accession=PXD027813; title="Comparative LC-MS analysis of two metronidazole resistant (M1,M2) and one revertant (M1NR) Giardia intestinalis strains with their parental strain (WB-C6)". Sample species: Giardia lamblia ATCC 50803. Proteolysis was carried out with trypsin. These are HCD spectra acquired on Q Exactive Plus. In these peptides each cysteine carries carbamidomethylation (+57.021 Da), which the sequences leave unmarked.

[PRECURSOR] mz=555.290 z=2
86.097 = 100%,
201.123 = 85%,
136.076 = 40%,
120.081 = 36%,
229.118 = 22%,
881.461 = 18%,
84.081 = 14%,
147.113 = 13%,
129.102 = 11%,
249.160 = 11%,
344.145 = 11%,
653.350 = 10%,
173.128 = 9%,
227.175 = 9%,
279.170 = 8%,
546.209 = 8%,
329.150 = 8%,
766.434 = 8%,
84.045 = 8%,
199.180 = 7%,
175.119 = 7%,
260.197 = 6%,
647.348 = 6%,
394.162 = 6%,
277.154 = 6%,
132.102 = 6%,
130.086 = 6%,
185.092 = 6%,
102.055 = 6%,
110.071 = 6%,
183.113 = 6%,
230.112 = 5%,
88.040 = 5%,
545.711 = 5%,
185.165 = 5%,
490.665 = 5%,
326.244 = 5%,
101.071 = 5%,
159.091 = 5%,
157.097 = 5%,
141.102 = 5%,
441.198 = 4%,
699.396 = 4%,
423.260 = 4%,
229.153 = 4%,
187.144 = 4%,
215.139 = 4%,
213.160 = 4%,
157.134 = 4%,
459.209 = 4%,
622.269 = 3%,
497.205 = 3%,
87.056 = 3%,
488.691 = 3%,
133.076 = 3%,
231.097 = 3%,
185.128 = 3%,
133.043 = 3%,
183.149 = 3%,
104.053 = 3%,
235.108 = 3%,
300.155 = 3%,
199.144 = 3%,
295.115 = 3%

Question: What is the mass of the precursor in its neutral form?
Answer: Subtract 1.00728 from the m/z and multiply the result by 2: 1108.565 Da.

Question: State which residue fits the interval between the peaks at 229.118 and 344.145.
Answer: They sit 115.027 apart, and that matches aspartate (D) (residue mass 115.027).

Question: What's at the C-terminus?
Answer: Residue: lysine (K).

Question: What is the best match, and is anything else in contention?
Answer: DLDLTEYIK (confidence 0.99)

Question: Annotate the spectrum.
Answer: {"84.045": "imm E-H2O", "84.081": "imm K-NH3", "86.097": "imm L/I", "88.040": "a1", "102.055": "imm E", "129.102": "y1-H2O", "130.086": "y1-NH3", "136.076": "imm Y", "147.113": "y1", "187.144": "LT-CO internal", "201.123": "a2", "215.139": "LT internal", "229.118": "b2", "231.097": "TE internal", "249.160": "YI-CO internal", "260.197": "y2", "277.154": "YI internal", "344.145": "b3", "394.162": "TEY internal", "423.260": "y3", "459.209": "DLTE internal", "653.350": "y5", "766.434": "y6", "881.461": "y7"}

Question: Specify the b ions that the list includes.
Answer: b2 and b3.

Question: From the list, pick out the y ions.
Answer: y1, y2, y3, y5, y6 and y7.

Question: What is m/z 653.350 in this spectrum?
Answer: The ion observed at m/z 653.350 is y5. It represents the last 5 residues (TEYIK), charge 1+.